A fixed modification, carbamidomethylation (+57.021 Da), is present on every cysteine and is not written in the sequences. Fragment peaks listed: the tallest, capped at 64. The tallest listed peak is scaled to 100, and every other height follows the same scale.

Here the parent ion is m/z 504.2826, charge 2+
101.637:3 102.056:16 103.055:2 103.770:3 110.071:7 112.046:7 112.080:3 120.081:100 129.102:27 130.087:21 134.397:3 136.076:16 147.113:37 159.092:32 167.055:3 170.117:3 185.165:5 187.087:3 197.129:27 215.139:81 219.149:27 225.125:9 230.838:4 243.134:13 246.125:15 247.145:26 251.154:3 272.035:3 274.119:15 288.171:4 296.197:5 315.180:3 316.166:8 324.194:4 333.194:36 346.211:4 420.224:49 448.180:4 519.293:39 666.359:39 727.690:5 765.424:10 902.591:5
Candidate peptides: {"ELVFVSWK": "confident, 99%"}
PTMs: none | Calculated monoisotopic mass: 1006.5488 Da | Precursor mass error: +1.9 ppm | Matched intensity: 84% | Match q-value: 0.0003
Ions assigned:
y1	147.113
y2	333.194
y3	420.224
y4	519.293
y5	666.359
y6	765.424
b2	243.134
y1-18	129.102
y1-17	130.087
y2-18	315.180
y2-17	316.166
b2-18	225.125
b3-18	324.194
a1	102.056
a2	215.139
int. VF-28	219.149
int. SW-28	246.125
int. VF	247.145
int. SW	274.119
int. VFV	346.211
imm. F	120.081
imm. W	159.092

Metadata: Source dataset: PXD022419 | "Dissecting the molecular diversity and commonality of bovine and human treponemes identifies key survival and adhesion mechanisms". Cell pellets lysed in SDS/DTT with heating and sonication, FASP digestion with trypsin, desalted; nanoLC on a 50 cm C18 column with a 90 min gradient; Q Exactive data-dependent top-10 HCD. Recorded for this sample: organism: Treponema pedis; material: cell pellet. Enzyme used for proteolysis: trypsin. Instrument for these spectra: Q Exactive.